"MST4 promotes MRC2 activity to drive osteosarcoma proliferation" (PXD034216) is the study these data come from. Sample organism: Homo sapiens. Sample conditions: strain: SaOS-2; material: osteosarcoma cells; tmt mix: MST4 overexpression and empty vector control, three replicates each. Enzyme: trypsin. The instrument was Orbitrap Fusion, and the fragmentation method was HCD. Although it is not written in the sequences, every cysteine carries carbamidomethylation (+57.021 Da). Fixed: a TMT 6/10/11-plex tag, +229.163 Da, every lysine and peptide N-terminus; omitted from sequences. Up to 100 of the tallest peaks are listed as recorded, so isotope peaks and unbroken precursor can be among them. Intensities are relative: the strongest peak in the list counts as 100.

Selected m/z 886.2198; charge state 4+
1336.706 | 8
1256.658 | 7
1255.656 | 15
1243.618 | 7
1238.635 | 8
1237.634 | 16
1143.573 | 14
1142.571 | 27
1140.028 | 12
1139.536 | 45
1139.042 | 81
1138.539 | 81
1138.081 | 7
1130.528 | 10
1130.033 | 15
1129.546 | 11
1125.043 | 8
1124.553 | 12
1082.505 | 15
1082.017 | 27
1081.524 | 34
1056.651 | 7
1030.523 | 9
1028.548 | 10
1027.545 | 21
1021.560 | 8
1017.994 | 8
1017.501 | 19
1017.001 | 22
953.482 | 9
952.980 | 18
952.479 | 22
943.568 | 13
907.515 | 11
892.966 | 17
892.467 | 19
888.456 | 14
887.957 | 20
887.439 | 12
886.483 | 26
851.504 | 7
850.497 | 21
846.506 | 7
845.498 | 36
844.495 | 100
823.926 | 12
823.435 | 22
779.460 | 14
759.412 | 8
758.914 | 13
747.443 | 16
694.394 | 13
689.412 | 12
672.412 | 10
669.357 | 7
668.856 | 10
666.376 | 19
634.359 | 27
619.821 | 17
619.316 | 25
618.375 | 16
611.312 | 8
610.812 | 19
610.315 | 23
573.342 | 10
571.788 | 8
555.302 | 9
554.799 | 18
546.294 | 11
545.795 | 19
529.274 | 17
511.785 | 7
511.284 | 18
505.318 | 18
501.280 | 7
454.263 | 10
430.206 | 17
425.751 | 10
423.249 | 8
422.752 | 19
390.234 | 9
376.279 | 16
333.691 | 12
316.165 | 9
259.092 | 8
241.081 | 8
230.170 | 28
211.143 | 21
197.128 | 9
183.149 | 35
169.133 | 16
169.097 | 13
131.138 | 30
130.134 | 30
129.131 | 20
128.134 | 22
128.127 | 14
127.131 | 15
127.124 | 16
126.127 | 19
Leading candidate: LTEVQDDKEEEEEENPLLVPLEEK (confidence 99%)
Modified residues: only the fixed ones; Cleavages seen: 18 of 23; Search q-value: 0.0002; Source protein: pre-rRNA 2'-O-ribose RNA methyltransferase FTSJ3 (FTSJ3, Q8IY81); Position in protein: 495-518; Protein's organism: Homo sapiens; Precursor neutral mass: 3540.850 Da; Order not fixed by the main ion series: L1-E3, Q5-D7, P16-L17
Peak assignments: tag reporter = 126.127, tag reporter = 127.124, tag reporter = 127.131, tag reporter = 128.127, tag reporter = 128.134, tag reporter = 129.131, tag reporter = 130.134, tag reporter = 131.138, VP-CO internal = 169.133, PL-CO internal = 183.149, VP internal = 197.128, PL internal = 211.143, intact tag = 230.170, EE-H2O internal = 241.081, EE internal = 259.092, y_1 = 376.279, y_5^2 = 422.752, y_5^2 iso1 = 423.249, y_2 = 505.318, b_3 = 573.342, y_3 = 634.359, b_4 = 672.412, b_8^2 = 694.394, y_4 = 747.443, b_9^2 = 758.914, b_9^2 iso1 = 759.412, b_10^2 = 823.435, y_5 = 844.495, y_5 iso1 = 845.498, y_5 iso2 = 846.506, b_11^2 = 887.957, b_11^2 iso1 = 888.456, y_6 = 943.568, b_12^2 = 952.479, b_12^2 iso1 = 952.980, b_12^2 iso2 = 953.482, b_13^2 = 1017.001, b_13^2 iso1 = 1017.501, b_13^2 iso2 = 1017.994, b_7 = 1030.523, y_7 = 1056.651, b_14^2 = 1081.524, b_14^2 iso1 = 1082.017, b_15-H2O^2 = 1129.546, b_15-NH3^2 = 1130.033, b_15-NH3^2 iso1 = 1130.528, b_15^2 = 1138.539, b_15^2 iso1 = 1139.042, b_15^2 iso2 = 1139.536, b_15^2 iso3 = 1140.028, b_17^2 = 1243.618